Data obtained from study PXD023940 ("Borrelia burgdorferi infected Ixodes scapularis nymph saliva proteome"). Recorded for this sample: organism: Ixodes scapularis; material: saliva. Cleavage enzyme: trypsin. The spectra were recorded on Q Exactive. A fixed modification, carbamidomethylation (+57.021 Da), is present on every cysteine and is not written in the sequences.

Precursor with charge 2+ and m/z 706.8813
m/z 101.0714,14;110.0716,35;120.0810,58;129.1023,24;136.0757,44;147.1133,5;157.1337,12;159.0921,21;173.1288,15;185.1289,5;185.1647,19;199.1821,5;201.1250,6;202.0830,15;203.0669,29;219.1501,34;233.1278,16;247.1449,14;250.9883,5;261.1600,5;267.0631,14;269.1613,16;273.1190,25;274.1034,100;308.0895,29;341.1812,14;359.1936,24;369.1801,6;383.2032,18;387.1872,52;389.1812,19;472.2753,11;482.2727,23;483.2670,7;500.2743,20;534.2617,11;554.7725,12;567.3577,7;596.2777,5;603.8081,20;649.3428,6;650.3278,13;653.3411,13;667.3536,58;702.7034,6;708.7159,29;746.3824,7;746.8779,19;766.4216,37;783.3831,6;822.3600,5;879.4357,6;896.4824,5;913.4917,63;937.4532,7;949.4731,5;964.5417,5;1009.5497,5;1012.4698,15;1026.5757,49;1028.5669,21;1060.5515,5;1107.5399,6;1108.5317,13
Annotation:
mz,ion
269.1613,y(2) +HL
383.2032,y(3) +N
482.2727,y(4) +V
667.3536,y(6) +GQ
766.4216,y(7) +V
913.4917,y(8) +F
1026.5757,y(9) +L
203.0669,b(2) +SN[Deamidated]
274.1034,b(3) +A
387.1872,b(4) +I
500.2743,b(5) +L
650.3278,y(6)-NH3
1009.5497,y(9)-NH3
369.1801,b(4)-H2O
359.1936,a(4)
472.2753,a(5)
157.1337,AI-CO internal
185.1289,AI internal
219.1501,FV-CO internal
247.1449,FV internal
261.1600,LF internal
101.0714,imm. Q
110.0716,imm. H
120.0810,imm. F
Possible identities:
* SN[Deamidated]AILFVGQVNHL (confident)
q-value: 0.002; Protein: Secreted salivary gland peptide, putative (IscW_ISCW023620, B7QL34); Species: Ixodes scapularis